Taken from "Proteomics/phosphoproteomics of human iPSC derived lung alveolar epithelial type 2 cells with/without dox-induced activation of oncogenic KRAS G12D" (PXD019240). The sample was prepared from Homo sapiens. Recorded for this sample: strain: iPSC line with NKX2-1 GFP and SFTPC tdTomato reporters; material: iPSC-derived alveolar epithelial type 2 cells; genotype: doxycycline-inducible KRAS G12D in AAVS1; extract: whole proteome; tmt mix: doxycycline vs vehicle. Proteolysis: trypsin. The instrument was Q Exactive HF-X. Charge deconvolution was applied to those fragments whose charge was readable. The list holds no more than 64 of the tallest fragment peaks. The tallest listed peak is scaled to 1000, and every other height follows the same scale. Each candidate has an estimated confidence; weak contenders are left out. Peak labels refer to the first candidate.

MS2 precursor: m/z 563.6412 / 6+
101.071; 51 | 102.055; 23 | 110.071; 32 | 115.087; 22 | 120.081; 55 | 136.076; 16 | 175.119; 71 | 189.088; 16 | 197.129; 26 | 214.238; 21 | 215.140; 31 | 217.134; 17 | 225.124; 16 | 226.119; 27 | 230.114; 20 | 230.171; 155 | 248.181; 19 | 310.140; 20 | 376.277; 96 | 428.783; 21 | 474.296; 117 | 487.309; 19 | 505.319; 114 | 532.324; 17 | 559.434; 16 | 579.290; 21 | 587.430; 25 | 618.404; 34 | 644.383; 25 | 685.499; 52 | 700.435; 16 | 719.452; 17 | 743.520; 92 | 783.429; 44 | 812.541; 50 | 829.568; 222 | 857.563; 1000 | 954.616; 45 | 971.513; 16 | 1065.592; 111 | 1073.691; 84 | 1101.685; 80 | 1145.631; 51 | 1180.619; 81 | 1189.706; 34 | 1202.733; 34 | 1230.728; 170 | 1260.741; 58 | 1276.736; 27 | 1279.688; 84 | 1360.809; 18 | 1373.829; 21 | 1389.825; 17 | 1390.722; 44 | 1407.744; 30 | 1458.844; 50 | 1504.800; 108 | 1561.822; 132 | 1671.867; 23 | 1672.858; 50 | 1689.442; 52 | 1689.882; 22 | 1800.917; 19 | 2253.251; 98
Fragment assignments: y1+ +R (175.12), y3++ +FE (226.12), y4+ +Q (579.29), y6+ +K(+229.16)E (1065.59), y7+ +D (1180.62), y8+ +V (1279.69), y9+ +Q (1407.74), y10+ +P (1504.80), y11+ +G (1561.82), y12+ +Q (1689.88), b1+ +(+229.16)-K(+229.16) (587.43), b3+ +VG (743.52), b4+ +N (857.56), b5+ +P (954.62), b6+ +F (1101.69), b7+ +E (1230.73), b9+ +LD (1458.84), y9-NH3+ (1390.72), y12-H2O+ (1671.87), y12-NH3+ (1672.86), y13-NH3+ (1800.92), a1+ (559.43), a4+ (829.57), a6+ (1073.69), a7+ (1202.73), int(TQ) (230.11), int(K(+229.16)E) (487.31), imm(Q) (101.07), imm(E) (102.06), imm(F) (120.08), intact tag (230.17)
ID: (+229.16)-K(+229.16)VGNPFELDTQQGPQVDK(+229.16)EQFER [very high]
Modifications: a TMT 6/10/11-plex tag on the N-terminus, a TMT 6/10/11-plex tag on K1 and a TMT 6/10/11-plex tag on K18
Calculated monoisotopic mass: 3375.8032 Da
Bonds covered: 17 of 22
Protein: Aldehyde dehydrogenase X, mitochondrial (ALDH1B1, P30837)
Measured neutral mass: 3375.804 Da
Order taken from the database: V2-G3, L8-D9, T10-Q11, K18-E19, F21-E22